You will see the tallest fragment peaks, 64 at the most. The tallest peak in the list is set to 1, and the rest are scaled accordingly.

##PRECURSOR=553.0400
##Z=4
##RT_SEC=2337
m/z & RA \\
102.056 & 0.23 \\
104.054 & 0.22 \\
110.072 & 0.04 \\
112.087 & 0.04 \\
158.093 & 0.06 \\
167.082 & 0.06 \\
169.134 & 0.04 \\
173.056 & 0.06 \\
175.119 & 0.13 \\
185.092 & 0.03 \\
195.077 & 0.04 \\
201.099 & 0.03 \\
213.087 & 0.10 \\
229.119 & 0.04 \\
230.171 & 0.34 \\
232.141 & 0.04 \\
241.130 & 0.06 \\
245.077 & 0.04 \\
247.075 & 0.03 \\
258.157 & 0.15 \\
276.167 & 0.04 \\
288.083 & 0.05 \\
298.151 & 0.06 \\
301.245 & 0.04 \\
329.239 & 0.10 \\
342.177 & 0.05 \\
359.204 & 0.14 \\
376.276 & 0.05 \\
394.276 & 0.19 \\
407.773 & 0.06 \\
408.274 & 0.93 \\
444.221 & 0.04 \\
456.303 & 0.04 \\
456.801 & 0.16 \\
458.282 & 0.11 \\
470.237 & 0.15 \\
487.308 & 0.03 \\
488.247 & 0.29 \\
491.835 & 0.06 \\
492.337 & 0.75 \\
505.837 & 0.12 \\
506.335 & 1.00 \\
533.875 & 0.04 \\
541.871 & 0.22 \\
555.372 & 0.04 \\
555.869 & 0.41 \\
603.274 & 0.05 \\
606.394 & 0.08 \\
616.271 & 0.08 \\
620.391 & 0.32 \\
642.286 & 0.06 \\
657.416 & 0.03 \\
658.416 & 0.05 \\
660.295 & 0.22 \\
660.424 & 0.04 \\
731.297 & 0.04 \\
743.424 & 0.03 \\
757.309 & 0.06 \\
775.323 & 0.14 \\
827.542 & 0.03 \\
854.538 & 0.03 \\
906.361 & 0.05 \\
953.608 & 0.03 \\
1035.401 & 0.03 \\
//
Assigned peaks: 175.119 -> y1+; 276.167 -> y2+; 329.239 -> b1+; 458.282 -> b2+; 408.274 -> b3++; 456.801 -> b4++; 506.335 -> b5++; 555.869 -> b6++; 620.391 -> b7++; 743.424 -> b9++; 158.093 -> y1-NH3+; 258.157 -> y2-H2O+; 359.204 -> y3-CH4SO+; 488.247 -> y4-CH4SO+; 603.274 -> y5-CH4SO+; 660.295 -> y6-CH4SO+; 775.323 -> y7-CH4SO+; 906.361 -> y8-CH4SO+; 1035.401 -> y9-CH4SO+; 301.245 -> a1+; 173.056 -> DG internal; 229.119 -> VE internal; 245.077 -> DE internal; 247.075 -> MD internal; 288.083 -> DGD internal; 487.308 -> EK(tmt) internal; 102.056 -> immonium E; 104.054 -> immonium M; 112.087 -> immonium R-NH3; 230.171 -> intact tag
Plausible peptides:
  (tmt)-VEK(tmt)PVVEMDGDEM(ox)TR (confidence 0.70)
  (tmt)-VEK(tmt)PVVEM(ox)DGDEMTR (confidence 0.30)
From protein: Isocitrate dehydrogenase [NADP], mitochondrial (Idh2, P54071)
Protein's organism: Mus musculus
Observed mass: 2208.131 Da

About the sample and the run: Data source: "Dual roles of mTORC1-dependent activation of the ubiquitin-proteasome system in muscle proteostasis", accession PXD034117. Species sampled: Mus musculus. Recorded for this sample: material: skeletal muscle. Proteolytic enzyme: trypsin. The mass spectrometer used for acquisition was Q Exactive HF.